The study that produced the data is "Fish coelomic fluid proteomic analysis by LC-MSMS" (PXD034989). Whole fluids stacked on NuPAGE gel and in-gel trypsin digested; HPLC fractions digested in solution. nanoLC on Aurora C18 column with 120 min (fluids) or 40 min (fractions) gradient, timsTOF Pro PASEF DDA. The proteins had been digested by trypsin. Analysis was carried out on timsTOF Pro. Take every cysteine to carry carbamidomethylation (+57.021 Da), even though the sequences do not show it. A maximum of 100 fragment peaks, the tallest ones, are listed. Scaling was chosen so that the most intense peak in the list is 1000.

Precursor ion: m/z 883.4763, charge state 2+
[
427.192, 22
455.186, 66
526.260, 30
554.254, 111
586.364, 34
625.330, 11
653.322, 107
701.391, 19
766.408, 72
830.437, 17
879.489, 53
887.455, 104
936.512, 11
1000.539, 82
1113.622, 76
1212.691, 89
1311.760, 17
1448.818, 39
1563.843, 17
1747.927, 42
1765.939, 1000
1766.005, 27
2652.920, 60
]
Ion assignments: 427.192 is a4, 455.186 is b4, 526.260 is a5, 554.254 is b5, 586.364 is y5, 625.330 is a6, 653.322 is b6, 701.391 is y6, 766.408 is b7, 830.437 is y7, 879.489 is b8, 887.455 is y8, 936.512 is b9, 1000.539 is y9, 1113.622 is y10, 1212.691 is y11, 1311.760 is y12, 1448.818 is y13, 1563.843 is y14, 1765.939 is precursor
Call: TTDHVVILGEDLGQLR
Match confidence: near certain, 99%
Mods: none
Molecular formula: C76H128N22O26
Error: +0.6 ppm
Share of listed intensity explained: 94%
From protein: Low-density lipoprotein receptor-related protein 1 isoform X1 (lrp13, A0A9Q9W933)
Neutral mass: 1764.938 Da
Order not shown by the fragments: L12-R16